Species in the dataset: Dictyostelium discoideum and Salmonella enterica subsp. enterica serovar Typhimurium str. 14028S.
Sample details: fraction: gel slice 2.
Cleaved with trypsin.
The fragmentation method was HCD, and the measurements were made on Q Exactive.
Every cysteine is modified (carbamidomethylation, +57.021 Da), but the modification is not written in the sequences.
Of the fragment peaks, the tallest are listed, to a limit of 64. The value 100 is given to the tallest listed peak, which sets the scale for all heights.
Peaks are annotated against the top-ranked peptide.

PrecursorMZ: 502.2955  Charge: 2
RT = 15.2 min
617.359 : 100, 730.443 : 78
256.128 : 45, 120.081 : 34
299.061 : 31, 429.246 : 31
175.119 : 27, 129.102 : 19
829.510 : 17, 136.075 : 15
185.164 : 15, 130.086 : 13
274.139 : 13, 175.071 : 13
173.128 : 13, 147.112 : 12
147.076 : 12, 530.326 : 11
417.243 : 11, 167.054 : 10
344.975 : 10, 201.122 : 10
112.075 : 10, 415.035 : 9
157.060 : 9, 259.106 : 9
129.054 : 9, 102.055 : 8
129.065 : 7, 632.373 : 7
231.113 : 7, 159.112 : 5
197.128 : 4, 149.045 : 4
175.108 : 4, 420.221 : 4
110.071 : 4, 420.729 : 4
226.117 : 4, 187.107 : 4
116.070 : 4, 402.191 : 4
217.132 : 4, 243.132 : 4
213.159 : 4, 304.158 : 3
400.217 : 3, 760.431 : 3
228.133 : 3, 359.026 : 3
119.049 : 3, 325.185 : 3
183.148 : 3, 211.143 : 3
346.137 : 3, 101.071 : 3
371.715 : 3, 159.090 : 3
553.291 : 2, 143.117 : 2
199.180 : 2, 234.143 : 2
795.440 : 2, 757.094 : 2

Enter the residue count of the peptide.
9 amino acid residues.

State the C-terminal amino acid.
Arginine, R.

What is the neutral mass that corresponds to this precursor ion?
The value is 1002.576 Da, the product of (m/z − 1.00728) and 2.

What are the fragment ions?
  175.119 y1 +R
  304.158 y2 +E
  417.243 y3 +L
  530.326 y4 +L
  617.359 y5 +S
  730.443 y6 +I
  829.510 y7 +V
  175.071 b2 +SS
  274.139 b3 +V
  400.217 y3-NH3
  157.060 b2-H2O
  256.128 b3-H2O
  147.076 a2
  159.112 internal-SV-CO
  173.128 internal-IS-CO
  185.164 internal-VI-CO
  187.107 internal-SV
  201.122 internal-IS
  213.159 internal-VI
  243.132 internal-LE
  102.055 E immonium

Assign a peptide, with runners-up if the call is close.
SSVISLLER
P(correct): 90%
Not ruled out: none found